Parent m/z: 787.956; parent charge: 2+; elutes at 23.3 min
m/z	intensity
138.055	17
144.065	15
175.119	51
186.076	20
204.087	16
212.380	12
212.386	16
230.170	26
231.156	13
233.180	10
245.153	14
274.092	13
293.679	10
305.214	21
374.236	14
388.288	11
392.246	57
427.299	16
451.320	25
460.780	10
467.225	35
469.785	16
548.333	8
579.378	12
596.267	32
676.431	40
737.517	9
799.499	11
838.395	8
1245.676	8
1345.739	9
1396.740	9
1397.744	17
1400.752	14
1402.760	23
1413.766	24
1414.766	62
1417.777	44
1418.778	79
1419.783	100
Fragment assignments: {"175.12": "y1", "305.21": "cleaved tag", "467.23": "y3", "596.27": "y4", "737.52": "b1", "838.40": "y6"}
Peptide candidates:
1. [+304.2071]-K[+304.2071]LEEYER, fairly high, 90%
Modified residues: a TMTpro tag on the N-terminus and a TMTpro tag on K1
Calculated mass: 1573.8961 Da
Matched intensity: 16%
Cleavages seen: 4 of 6
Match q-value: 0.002
From protein: Ras/Rap GTPase-activating protein SynGAP (Syngap1, Q9QUH6)
Location: 1215-1221
Taxon: Rattus norvegicus
Order not shown by the fragments: L2-E3, Y5-E6

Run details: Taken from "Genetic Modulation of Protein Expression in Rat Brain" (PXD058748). The sample analysed here came from Rattus norvegicus. Sample conditions: material: whole brain. Digestion was done with trypsin. The instrument in this experiment was Orbitrap Fusion; ions were fragmented by HCD.